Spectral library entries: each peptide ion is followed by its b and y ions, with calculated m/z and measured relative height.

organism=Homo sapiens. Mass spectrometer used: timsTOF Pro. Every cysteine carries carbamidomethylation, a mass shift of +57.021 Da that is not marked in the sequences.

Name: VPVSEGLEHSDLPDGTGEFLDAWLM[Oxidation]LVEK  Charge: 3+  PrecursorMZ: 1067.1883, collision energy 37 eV
375.224 = 51.0 = y3; 467.757 = 51.5 = y7²⁺; 680.841 = 29.6 = b13²⁺; 682.377 = 18.4 = b7; 748.427 = 100.0 = y6
783.897 = 37.4 = y13²⁺; 811.420 = 22.3 = b8; 934.507 = 14.1 = y7; 968.972 = 50.0 = y17²⁺; 983.955 = 69.4 = b19²⁺
1098.011 = 36.4 = b21²⁺; 1226.569 = 39.8 = b23²⁺; 1233.655 = 20.9 = y10

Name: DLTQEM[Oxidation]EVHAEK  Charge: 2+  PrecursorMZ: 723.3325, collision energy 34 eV
276.155 = 93.0 = y2; 347.193 = 94.6 = y3; 484.251 = 100.0 = y4; 583.320 = 60.4 = y5; 734.303 = 67.4 = b6
988.440 = 55.8 = y8; 1116.499 = 75.2 = y9; 1299.552 = 65.1 = b11

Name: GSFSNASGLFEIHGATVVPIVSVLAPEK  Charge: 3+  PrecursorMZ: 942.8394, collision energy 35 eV
292.129 = 47.3 = b3; 379.161 = 92.4 = b4; 444.245 = 70.2 = y4; 478.295 = 38.2 = y9²⁺; 526.821 = 59.5 = y10²⁺
557.329 = 47.3 = y5; 564.241 = 79.4 = b6; 651.273 = 43.5 = b7; 656.398 = 49.6 = y6; 708.295 = 23.7 = b8
738.349 = 61.8 = b15²⁺; 740.443 = 66.4 = y15²⁺; 743.430 = 42.0 = y7; 838.407 = 74.0 = b17²⁺; 842.498 = 68.7 = y8
865.514 = 83.2 = y17²⁺; 887.942 = 100.0 = b18²⁺; 968.447 = 29.0 = b10; 1003.570 = 58.0 = y19²⁺; 1052.635 = 57.3 = y10
1086.060 = 93.9 = b22²⁺; 1132.138 = 52.7 = y22²⁺; 1151.703 = 32.1 = y11; 1210.574 = 48.9 = b12; 1224.678 = 6.9 = y24²⁺
1227.655 = 70.2 = b25²⁺

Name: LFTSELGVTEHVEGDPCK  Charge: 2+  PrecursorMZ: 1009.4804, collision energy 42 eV
261.160 = 100.0 = b2; 307.143 = 31.0 = y2; 404.196 = 38.9 = y3; 519.223 = 99.2 = y4; 578.282 = 29.4 = b5
748.388 = 42.8 = b7; 941.415 = 38.9 = y8; 1070.457 = 61.9 = y9; 1171.505 = 46.8 = y10

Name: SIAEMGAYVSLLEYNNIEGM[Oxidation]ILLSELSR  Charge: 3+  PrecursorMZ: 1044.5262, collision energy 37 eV
504.278 = 54.3 = y4; 532.244 = 41.4 = b5; 591.310 = 75.9 = y5; 660.302 = 100.0 = b7; 704.394 = 44.0 = y6
802.919 = 88.8 = y14²⁺; 823.365 = 81.9 = b8; 930.562 = 37.9 = y8; 948.972 = 82.8 = y16²⁺; 1263.661 = 24.1 = y11
1364.677 = 17.2 = b13

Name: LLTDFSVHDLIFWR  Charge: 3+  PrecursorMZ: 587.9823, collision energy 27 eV
493.764 = 70.3 = y7²⁺; 508.267 = 47.3 = y3; 621.351 = 32.1 = y4; 660.348 = 52.1 = y10²⁺; 768.386 = 58.8 = y12²⁺
824.928 = 100.0 = y13²⁺; 849.462 = 70.9 = y6; 986.521 = 22.4 = y7

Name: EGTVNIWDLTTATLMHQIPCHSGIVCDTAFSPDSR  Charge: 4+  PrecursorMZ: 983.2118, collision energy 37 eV
387.187 = 100.0 = b4; 474.231 = 47.2 = y4; 501.230 = 38.6 = b5; 561.263 = 43.3 = y5; 614.314 = 80.3 = b6
708.331 = 52.7 = y6